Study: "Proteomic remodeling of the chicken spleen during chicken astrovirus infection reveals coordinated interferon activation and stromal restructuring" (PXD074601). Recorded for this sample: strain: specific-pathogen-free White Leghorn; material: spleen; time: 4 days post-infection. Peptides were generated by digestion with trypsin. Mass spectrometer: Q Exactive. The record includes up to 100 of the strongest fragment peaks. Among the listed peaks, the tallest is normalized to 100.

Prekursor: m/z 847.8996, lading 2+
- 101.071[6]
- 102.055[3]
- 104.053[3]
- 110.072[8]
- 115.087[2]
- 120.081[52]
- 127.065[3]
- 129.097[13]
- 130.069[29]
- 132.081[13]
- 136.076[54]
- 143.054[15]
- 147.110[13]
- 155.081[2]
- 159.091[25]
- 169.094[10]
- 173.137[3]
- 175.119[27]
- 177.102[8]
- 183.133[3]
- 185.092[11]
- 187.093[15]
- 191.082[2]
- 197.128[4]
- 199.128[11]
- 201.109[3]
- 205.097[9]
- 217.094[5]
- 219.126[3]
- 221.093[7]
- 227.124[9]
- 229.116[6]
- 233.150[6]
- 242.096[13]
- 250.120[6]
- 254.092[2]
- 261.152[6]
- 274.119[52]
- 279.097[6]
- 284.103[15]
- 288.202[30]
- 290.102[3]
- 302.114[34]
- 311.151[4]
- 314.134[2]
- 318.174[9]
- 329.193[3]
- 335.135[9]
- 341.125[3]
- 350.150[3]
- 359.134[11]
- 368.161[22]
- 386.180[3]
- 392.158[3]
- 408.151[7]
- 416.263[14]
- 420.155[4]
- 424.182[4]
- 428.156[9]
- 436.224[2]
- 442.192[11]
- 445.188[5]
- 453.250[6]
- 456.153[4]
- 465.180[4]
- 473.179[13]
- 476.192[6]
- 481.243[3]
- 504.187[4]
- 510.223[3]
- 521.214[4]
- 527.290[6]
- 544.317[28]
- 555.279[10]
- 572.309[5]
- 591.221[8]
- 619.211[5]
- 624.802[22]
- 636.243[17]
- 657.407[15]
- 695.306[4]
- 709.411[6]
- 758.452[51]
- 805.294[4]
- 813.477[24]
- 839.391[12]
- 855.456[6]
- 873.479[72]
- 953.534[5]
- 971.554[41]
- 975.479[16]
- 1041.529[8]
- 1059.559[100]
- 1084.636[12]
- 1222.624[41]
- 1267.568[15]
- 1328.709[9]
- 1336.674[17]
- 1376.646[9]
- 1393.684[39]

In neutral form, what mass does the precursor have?
The calculation (m/z − 1.00728) × 2 returns 1693.785 Da.

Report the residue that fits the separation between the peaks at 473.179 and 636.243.
Delta = 163.064; match: tyrosine (Y) (residue mass 163.063).

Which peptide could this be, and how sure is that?
- DWGNYWDTIQQLR: near certain, 99%

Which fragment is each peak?
101.071 -> imm(Q), 136.076 -> imm(Y), 159.091 -> imm(W), 175.119 -> y1, 274.119 -> a2, 284.103 -> b2-H2O, 288.202 -> y2, 302.114 -> b2, 335.135 -> internal-GNY, 341.125 -> b3-H2O, 350.150 -> internal-YW, 359.134 -> b3, 416.263 -> y3, 456.153 -> b4-NH3, 465.180 -> internal-YWD, 473.179 -> b4, 521.214 -> internal-WGNY, 527.290 -> y4-NH3, 544.317 -> y4, 619.211 -> b5-NH3, 636.243 -> b5, 657.407 -> y5, 758.452 -> y6, 805.294 -> b6-NH3, 839.391 -> precursor-NH3 2+, 873.479 -> y7, 1059.559 -> y8, 1222.624 -> y9, 1336.674 -> y10, 1393.684 -> y11

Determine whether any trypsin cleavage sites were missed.
No site was missed.

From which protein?
Keratin 18 (KRT18, A0A8V1A2T7), residues 126 to 138.